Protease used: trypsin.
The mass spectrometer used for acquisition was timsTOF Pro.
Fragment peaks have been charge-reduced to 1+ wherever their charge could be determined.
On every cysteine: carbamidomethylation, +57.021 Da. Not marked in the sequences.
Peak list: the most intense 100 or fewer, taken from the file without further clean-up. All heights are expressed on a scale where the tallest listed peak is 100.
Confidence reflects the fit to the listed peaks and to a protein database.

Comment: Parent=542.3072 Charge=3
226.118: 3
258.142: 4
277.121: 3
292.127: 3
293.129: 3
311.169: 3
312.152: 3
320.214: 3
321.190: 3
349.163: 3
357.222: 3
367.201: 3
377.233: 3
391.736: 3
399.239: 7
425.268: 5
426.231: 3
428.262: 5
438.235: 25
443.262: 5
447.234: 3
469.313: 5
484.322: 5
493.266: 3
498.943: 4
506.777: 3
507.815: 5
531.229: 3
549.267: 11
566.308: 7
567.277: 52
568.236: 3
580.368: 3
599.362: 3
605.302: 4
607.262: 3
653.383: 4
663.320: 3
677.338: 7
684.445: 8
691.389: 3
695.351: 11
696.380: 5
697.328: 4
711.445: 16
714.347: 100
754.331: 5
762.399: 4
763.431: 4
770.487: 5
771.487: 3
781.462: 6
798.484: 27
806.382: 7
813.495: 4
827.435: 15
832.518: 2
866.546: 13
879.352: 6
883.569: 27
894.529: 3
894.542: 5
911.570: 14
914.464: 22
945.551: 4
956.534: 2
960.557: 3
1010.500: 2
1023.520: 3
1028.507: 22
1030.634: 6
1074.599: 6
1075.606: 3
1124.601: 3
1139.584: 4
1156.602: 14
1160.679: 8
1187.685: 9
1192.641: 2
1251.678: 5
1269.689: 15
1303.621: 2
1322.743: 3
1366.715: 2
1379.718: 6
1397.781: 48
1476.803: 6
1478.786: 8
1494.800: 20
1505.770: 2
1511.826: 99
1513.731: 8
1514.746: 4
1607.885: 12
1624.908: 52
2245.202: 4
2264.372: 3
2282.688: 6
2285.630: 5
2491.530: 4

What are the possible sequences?
1. INKLKNSLFEYQK (very high, 99%)

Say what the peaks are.
258.142 y2-NH3 | 277.121 FE internal | 349.163 y5-NH3^2 | 438.235 y3 | 443.262 LKNS internal | 469.313 b4 | 484.322 NKLK internal | 549.267 y4-H2O | 567.277 y4 | 697.328 y5-NH3 | 714.347 y5 | 770.487 a7 | 771.487 a7 isotope | 781.462 b7-NH3 | 798.484 b7 | 827.435 y6 | 883.569 a8 | 894.542 b8-NH3 | 911.570 b8 | 914.464 y7 | 1010.500 y8-H2O | 1028.507 y8 | 1139.584 y9-NH3 | 1156.602 y9 | 1187.685 b10 | 1251.678 y10-H2O | 1269.689 y10 | 1397.781 y11 | 1494.800 y12-NH3 | 1511.826 y12 | 1624.908 parent

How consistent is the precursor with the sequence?
The computed m/z is 542.3068; the error is therefore +0.8 ppm.

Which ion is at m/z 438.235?
Peak m/z 438.235 -> y3: the last 3 residues (YQK), charge 1+.

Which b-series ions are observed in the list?
b4, b7, b8 and b10.

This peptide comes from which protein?
Fibrinogen alpha chain (FGA, P02671), residues 85 to 97.